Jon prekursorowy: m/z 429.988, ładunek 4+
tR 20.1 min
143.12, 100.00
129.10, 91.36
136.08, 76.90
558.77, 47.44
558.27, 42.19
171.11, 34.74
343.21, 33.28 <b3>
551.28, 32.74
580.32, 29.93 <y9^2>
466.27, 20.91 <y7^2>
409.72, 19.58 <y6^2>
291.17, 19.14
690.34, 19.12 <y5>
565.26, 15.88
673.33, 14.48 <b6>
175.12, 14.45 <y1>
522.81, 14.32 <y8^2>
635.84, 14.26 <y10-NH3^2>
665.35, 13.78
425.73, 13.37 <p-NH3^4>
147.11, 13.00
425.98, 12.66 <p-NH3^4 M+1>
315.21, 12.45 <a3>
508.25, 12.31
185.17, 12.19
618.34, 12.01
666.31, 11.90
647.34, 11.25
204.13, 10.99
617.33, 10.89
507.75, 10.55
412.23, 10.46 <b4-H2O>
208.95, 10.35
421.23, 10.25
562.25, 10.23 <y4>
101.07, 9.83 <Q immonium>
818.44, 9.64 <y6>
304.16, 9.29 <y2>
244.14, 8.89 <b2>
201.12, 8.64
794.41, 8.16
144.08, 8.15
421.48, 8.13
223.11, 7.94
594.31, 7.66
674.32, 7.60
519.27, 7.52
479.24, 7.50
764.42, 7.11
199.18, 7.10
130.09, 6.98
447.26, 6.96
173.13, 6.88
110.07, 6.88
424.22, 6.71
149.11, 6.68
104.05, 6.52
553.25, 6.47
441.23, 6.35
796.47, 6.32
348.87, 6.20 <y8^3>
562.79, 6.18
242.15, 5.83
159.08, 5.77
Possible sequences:
  RSVSQDLIKKEEER [confident]
Elemental formula: C71H125N23O26
Monoisotopic mass: 1715.9166 Da
Cleavages seen: 10 of 13
Source protein: LIM and calponin homology domains-containing protein 1 (LIMCH1, Q9UPQ0)
Protein positions: 376-389
Order not fixed by the main ion series: R1-S2, S4-Q5
Likely co-fragmented peptide: AVTGYKDPYSGK, charge 3, m/z 429.22; its peaks: y1 (147.11); b2 (171.11); y2 (204.13); y3 (291.17); y5 (551.28); y6 (666.31); y7 (794.41)

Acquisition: The specimen is from Homo sapiens. enzyme=trypsin. Fragment ions were generated by HCD.